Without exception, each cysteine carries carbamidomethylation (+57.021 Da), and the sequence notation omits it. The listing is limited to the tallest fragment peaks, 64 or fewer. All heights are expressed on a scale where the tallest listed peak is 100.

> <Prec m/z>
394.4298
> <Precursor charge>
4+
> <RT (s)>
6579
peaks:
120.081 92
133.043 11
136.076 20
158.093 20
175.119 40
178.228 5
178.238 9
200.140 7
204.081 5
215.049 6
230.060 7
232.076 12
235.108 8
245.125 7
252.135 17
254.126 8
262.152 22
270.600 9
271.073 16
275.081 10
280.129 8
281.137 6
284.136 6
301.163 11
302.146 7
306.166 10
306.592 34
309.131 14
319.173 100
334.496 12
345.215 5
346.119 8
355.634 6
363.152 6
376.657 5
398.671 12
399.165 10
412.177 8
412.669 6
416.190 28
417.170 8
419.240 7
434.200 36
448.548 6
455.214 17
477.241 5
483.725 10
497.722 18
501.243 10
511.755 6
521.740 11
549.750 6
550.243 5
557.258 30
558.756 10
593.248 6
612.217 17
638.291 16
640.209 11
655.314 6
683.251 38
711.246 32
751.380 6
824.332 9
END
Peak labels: [(175.12, "y1 +R"), (262.15, "y2 +S"), (319.17, "y3 +G"), (434.20, "y4 +D"), (638.29, "y6 +GF"), (751.38, "y7 +L"), (558.76, "y10^2+ +D[Cation:Ca]VI"), (232.08, "b2 +AC"), (346.12, "b3 +N"), (711.25, "b6 +LD[Cation:Ca]V"), (824.33, "b7 +I"), (158.09, "y1-17"), (245.13, "y2-17"), (301.16, "y3-18"), (302.15, "y3-17"), (416.19, "y4-18"), (417.17, "y4-17"), (549.75, "y10-18^2+"), (550.24, "y10-17^2+"), (204.08, "a2"), (683.25, "a6"), (275.08, "int(CN)"), (120.08, "imm(F)"), (133.04, "imm(C(cam))")]
Possible sequences:
1. ACNLDVILGFDGSR with a calcium ion in place of two protons (+37.947 Da) (unlocalised)	90%
Protein: Collagen alpha-3(VI) chain (COL6A3, P12111); Residues: 1834-1847; Organism: Homo sapiens; Observed mass: 1573.690 Da

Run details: Sample species: Homo sapiens. Recorded for this sample: material: annulus fibrosus; clinical group: adolescent idiopathic scoliosis (young, non-degenerated); treatment: ex vivo explant culture with heavy arginine and lysine in hypoxia (1% oxygen); time: 7 days; medium: arginine- and lysine-free alpha-MEM with 10% dialysed FBS, Arg6 and Lys4. The proteins had been digested by trypsin. Mass spectrometer Orbitrap Fusion Lumos, fragmentation HCD.